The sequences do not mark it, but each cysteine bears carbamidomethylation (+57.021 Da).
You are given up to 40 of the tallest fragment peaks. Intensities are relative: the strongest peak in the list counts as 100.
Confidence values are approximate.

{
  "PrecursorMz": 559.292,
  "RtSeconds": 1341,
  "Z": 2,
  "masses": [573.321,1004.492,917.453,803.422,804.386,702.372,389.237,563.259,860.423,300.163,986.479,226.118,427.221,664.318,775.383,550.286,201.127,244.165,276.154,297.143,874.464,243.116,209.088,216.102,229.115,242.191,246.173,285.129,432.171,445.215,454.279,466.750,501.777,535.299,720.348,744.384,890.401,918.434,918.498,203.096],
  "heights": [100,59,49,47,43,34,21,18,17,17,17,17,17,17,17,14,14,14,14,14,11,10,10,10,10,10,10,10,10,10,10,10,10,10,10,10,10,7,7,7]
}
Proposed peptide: LSNTEPTEVK
Estimated probability: 99%
Chemical formula: C47H80N12O19
Calculated monoisotopic mass: 1116.5663 Da
Explained intensity: 47%
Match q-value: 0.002
Neutral mass: 1116.569 Da
Stretches of unproven order: P6-K10
Ion assignments:
  201.13 b2
  427.22 int PTEV
  550.29 prec-H2O^2
  573.32 y5
  702.37 y6
  803.42 y7
  917.45 y8
  986.48 y9-H2O
  1004.49 y9

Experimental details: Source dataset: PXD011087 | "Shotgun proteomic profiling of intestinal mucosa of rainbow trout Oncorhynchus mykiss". The sample comes from Oncorhynchus mykiss. Proteolytic enzyme: trypsin. Data were collected on TripleTOF 5600.